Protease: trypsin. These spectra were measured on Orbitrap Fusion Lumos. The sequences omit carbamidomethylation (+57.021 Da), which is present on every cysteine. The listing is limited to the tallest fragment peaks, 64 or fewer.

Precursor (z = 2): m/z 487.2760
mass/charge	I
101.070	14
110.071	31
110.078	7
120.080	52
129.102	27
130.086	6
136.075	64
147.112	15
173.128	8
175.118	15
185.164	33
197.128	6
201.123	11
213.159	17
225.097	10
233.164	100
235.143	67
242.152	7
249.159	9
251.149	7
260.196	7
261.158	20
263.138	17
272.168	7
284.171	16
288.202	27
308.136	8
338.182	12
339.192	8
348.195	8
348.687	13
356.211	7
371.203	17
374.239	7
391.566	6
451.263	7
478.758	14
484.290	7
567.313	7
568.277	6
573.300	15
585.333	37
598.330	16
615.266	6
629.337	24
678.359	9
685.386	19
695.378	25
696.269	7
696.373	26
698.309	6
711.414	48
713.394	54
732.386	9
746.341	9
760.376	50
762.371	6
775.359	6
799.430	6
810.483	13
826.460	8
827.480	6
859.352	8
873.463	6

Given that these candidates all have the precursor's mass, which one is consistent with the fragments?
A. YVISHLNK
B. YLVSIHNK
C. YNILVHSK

Candidate A. For the b and y ions, the match counts are 9 for A, 5 for B and 3 for C.

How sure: highly likely
Other possibilities: FIQTLSHK (less likely)
What each peak is under the best match: H immonium at 110.071; y1-H2O at 129.102; y1-NH3 at 130.086; Y immonium at 136.075; y1 at 147.112; a2 at 235.143; y2 at 261.158; b2 at 263.138; int(ISH) at 338.182; b6-H2O^2 at 348.195; y6^2 at 356.211; y3 at 374.239; int(ISHL) at 451.263; parent-NH3^2 at 478.758; y5 at 598.330; y6 at 711.414; b6 at 713.394; y7 at 810.483